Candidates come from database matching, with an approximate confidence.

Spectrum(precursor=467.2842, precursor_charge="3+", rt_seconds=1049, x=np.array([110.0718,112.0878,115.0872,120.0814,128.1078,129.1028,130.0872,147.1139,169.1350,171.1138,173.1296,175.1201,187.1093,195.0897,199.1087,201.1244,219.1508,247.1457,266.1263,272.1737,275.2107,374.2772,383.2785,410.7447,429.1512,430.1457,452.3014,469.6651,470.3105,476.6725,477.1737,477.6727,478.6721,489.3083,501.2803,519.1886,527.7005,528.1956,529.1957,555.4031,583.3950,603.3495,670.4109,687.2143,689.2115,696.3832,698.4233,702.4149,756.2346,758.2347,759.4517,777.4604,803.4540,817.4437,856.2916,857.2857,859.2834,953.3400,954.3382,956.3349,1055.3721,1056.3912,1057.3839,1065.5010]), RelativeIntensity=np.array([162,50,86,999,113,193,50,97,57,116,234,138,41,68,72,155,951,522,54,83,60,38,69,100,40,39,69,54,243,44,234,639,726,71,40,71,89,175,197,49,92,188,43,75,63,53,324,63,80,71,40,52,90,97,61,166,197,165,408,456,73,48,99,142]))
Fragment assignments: {"147.1139": "y1", "275.2107": "y2", "374.2772": "y3", "489.3083": "y4", "603.3495": "y5", "702.4149": "y6", "817.4437": "y7", "383.2785": "b3", "470.3105": "b4", "583.3950": "b5", "698.4233": "b6", "129.1028": "y1-18", "130.0872": "y1-17", "452.3014": "b4-18", "555.4031": "a5", "112.0878": "Imm-R-17"}
Putative peptide: RLLSLDVNDVKK
Certainty: fairly confident
Chemical formula: C61H110N18O19; Stretches of unproven order: R1-L3

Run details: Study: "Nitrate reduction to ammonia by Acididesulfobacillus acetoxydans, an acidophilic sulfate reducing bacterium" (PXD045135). organism=Acididesulfobacillus acetoxydans. The sample: strain: DSM 29876; material: cells; medium: anoxic basal medium with glycerol and yeast extract; time: mid-exponential phase; treatment: nitrate as electron acceptor (20 mM nitrate). Protease used: trypsin. Measured on Orbitrap Exploris 480 (HCD).